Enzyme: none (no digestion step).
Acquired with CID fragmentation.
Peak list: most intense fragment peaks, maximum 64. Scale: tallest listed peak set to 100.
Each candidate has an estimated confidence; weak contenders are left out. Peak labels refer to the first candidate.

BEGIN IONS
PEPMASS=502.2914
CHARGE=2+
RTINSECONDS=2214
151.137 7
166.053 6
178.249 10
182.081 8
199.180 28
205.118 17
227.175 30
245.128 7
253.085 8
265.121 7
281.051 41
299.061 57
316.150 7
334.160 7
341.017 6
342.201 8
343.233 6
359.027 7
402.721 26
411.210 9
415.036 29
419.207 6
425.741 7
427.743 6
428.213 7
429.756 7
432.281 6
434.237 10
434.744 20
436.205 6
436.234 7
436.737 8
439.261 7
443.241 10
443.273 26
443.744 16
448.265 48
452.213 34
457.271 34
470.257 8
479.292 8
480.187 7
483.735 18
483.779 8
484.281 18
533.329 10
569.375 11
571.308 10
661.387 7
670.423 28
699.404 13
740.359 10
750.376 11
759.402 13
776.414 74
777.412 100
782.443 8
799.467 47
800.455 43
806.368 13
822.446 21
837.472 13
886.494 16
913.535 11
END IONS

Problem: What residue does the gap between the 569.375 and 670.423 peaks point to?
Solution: Peak-to-peak difference 101.048; matches threonine (T), residue mass 101.048.

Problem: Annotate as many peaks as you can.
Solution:
199.180	a2
205.118	y2
227.175	b2
316.150	y3-H2O
334.160	y3
434.744	b8-H2O++
569.375	b5
670.423	b6
759.402	y7-H2O
777.412	y7
782.443	b7-NH3
799.467	b7
886.494	b8

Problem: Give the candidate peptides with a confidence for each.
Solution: ILSRVTESV
Reliability: near certain, 99%
Looks chimeric with: LLDQTKTLA (2+), giving b3 342.201, y4 432.281, b4 470.257, y5 533.329, b5 571.308, y6 661.387, b6 699.404, y7 776.414, b7 800.455, b8 913.535